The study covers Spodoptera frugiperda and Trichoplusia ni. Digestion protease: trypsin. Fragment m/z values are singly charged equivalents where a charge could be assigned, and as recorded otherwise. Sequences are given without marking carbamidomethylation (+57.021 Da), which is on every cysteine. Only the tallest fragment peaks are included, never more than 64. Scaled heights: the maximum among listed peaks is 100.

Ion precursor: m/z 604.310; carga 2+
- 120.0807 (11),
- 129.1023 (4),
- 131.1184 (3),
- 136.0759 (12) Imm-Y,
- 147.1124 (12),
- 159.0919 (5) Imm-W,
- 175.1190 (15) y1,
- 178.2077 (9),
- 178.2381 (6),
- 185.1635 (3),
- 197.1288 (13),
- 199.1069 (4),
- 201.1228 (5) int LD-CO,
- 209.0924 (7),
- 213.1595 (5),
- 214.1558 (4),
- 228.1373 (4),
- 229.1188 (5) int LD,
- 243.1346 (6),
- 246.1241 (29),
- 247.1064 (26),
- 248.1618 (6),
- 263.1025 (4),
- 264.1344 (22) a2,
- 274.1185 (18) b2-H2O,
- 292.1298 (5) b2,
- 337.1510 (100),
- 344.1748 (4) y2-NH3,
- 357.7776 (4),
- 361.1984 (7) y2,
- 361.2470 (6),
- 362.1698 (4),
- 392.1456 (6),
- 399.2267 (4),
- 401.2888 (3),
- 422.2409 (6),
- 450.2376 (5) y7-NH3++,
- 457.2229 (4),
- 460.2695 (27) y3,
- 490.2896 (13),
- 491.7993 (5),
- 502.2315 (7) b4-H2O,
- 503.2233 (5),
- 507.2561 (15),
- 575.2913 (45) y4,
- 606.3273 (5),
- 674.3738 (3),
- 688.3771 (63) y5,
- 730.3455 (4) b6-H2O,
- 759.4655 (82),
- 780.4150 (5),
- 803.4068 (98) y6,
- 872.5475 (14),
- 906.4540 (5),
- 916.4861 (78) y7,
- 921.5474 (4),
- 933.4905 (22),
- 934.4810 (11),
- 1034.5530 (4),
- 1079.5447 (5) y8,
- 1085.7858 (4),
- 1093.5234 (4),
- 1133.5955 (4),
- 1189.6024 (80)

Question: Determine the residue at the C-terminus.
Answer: That is arginine (R).

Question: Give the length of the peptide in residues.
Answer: It contains 9 residues.

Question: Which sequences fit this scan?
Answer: QYLDIDVWR
Probability correct: 0.99